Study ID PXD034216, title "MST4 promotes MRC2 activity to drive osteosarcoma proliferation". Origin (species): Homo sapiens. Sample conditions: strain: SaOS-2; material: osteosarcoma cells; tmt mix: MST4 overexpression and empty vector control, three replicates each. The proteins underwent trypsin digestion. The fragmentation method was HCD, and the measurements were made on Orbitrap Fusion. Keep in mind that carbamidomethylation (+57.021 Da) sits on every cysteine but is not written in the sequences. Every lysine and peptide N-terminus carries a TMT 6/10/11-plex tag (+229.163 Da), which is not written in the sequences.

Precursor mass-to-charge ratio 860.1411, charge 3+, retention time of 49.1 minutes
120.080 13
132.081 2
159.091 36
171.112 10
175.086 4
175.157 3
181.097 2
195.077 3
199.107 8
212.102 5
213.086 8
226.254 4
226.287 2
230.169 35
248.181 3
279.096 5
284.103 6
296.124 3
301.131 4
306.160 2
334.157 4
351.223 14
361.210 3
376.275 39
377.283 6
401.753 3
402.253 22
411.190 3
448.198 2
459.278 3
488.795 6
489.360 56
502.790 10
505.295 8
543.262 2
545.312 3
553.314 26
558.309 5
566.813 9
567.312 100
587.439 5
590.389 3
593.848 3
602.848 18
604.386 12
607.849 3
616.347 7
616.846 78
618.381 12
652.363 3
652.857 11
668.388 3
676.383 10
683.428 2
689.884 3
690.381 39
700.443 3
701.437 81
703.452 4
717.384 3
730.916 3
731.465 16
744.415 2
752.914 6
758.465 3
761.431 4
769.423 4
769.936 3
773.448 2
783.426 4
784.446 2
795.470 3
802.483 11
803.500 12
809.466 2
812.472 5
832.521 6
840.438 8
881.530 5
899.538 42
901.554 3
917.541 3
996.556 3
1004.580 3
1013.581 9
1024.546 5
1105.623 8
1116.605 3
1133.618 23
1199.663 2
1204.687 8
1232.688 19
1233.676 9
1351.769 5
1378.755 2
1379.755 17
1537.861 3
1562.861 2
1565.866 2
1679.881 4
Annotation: 376.275 -> y1 +K, 489.360 -> y2 +I, 604.386 -> y3 +D, 701.437 -> y4 +P, 351.223 -> y4²⁺, 802.483 -> y5 +T, 899.538 -> y6 +P, 1013.581 -> y7 +N, 1199.663 -> y8 +W, 803.500 -> b3 +KTD, 402.253 -> b3²⁺, 917.541 -> b4 +N, 459.278 -> b4²⁺, 1004.580 -> b5 +S, 502.790 -> b5²⁺, 1133.618 -> b6 +E, 567.312 -> b6²⁺, 1232.688 -> b7 +V, 616.846 -> b7²⁺, 1379.755 -> b8 +F, 690.381 -> b8²⁺, 783.426 -> b9²⁺ +W, 1679.881 -> b10 +N, 840.438 -> b10²⁺, 683.428 -> y4-H2O, 881.530 -> y6-H2O, 996.556 -> y7-NH3, 1116.605 -> b6-NH3, 558.309 -> b6-H2O²⁺, 607.849 -> b7-H2O²⁺, 1105.623 -> a6, 1204.687 -> a7, 171.112 -> internal-PT-CO, 181.097 -> internal-PT-H2O, 199.107 -> internal-PT, 212.102 -> internal-NP, 213.086 -> internal-PD, 301.131 -> internal-WN, 306.160 -> internal-FW-CO, 334.157 -> internal-FW, 411.190 -> internal-PTPD, 448.198 -> internal-FWN, 120.080 -> immonium F, 159.091 -> immonium W, 230.169 -> intact tag
Top candidate: KTDNSEVFWNPTPDIK, 0.99
PTMs: only the fixed ones
Formula: C109[13C]12H187N24[15N]3O34
Calculated mass: 2577.4047 Da
Organism: Homo sapiens